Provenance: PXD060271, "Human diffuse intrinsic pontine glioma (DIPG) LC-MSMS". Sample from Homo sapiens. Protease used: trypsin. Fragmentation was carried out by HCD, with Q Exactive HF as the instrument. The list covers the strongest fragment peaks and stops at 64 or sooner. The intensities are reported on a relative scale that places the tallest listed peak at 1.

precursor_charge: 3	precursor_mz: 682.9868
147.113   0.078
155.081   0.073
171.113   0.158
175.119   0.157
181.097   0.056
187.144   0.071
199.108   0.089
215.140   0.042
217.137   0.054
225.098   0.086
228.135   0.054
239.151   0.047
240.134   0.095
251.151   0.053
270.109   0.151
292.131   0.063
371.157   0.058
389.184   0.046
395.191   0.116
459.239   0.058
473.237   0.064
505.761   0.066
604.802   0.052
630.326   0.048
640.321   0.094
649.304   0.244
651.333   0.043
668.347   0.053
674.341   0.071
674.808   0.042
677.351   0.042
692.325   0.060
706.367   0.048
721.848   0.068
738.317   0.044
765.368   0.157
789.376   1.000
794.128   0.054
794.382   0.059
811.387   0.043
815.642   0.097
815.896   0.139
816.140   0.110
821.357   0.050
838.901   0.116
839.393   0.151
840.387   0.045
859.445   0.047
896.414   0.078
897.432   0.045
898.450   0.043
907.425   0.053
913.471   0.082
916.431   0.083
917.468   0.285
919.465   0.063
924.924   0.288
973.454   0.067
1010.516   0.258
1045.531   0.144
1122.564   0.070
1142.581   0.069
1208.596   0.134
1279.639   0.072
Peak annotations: y1 = 175.119, y5 = 692.325, y6 = 789.376, y6^2 = 395.191, y7 = 917.468, y7^2 = 459.239, y8 = 1045.531, y9 = 1208.596, y9^2 = 604.802, y10 = 1279.639, y10^2 = 640.321, y11^2 = 721.848, y12^2 = 765.368, y13^2 = 838.901, y14^2 = 896.414, y15^2 = 924.924, y16^2 = 973.454, y16^3 = 649.304, b2 = 199.108, b4 = 371.157, b2-H2O = 181.097, b8-H2O = 821.357, a2 = 171.113, a3 = 228.135, int PG = 155.081, int PGD = 270.109, int YQ = 292.131
Peptide: TPGDFSYAYQKPE(cam)ETTR
Certainty: doubtful
Alternative assignments: TPGDFSYAYQKPEE(cam)TTR [doubtful]
Neutral mass: 2045.939 Da